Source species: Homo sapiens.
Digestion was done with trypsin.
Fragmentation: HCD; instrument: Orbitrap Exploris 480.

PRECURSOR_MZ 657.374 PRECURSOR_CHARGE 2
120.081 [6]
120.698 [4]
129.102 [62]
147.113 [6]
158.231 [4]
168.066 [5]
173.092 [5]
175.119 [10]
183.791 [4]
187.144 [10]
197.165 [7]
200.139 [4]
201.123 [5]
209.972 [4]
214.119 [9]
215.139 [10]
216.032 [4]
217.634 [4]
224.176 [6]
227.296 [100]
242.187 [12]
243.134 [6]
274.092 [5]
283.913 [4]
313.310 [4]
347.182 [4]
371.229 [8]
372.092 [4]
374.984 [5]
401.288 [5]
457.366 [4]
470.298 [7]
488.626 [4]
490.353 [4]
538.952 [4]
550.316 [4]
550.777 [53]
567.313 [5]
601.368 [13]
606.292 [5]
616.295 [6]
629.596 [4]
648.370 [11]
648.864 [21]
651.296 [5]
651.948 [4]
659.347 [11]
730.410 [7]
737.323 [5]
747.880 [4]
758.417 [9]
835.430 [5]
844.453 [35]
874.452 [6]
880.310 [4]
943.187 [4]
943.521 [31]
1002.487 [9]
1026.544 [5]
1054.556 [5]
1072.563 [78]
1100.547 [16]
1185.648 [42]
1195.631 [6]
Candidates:
* KLEVNEAELLR (high, 99%)
Mods: none | Bonds covered: 9 of 10 | From protein: Caveolae-associated protein 1 (CAVIN1, Q6NZI2) | Position in protein: 137-147
Annotated peaks: 175.119 y1 | 224.176 b2-H2O | 242.187 b2 | 371.229 b3 | 401.288 y3 | 470.298 b4 | 567.313 b5-NH3 | 601.368 y5 | 648.370 parent-H2O^2 | 648.864 parent-NH3^2 | 730.410 y6 | 844.453 y7 | 943.521 y8 | 1026.544 b9 | 1054.556 y9-H2O | 1072.563 y9 | 1185.648 y10